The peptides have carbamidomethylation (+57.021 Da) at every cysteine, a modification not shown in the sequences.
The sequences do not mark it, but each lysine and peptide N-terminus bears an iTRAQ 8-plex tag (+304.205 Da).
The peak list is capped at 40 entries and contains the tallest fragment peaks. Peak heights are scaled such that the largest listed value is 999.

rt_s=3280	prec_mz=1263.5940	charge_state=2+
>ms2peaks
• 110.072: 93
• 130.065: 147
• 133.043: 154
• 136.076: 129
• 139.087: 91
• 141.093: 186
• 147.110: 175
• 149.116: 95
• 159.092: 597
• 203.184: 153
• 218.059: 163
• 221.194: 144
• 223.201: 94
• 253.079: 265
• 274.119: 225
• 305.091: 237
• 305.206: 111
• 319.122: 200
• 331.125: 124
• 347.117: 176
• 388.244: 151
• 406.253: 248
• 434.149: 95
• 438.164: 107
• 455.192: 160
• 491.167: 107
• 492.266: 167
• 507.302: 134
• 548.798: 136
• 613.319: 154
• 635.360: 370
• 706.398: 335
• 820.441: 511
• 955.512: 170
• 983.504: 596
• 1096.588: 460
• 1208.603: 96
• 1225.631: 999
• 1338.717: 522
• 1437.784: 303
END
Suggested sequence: TTQANYLEIVTNDSGCWSY, probability 0.99
PTMs: only the fixed ones | Molecular formula: C103[13C]7H164N27[15N]O38S | Bonds covered: 11 of 18 | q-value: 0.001 | Taxon: Penaeus vannamei | Observed mass: 2525.173 Da | Peptide ends: one end was not made by the enzyme | Order taken from the database: T11-C16, W17-Y19
Assigned peaks: y3 = 455.19, b1 = 406.25, b2 = 507.30, b3 = 635.36, b4 = 706.40, b5 = 820.44, b6 = 983.50, b7 = 1096.59, b8 = 1225.63, b9 = 1338.72, b10 = 1437.78, b8-NH3 = 1208.60, a6 = 955.51, int(GC) = 218.06, int(WS) = 274.12, int(SGC) = 305.09, int(CW-CO) = 319.12, int(TND) = 331.13, int(CW) = 347.12, int(CWS) = 434.15, int(SGCW) = 491.17, Imm-C(cam) = 133.04, Imm-Y = 136.08, Imm-W = 159.09

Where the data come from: Sample from Penaeus vannamei. Conditions of this sample: material: hepatopancreas; treatment: white spot syndrome virus infection; time: 12 h post infection. The sample was digested using trypsin. Run on Q Exactive HF.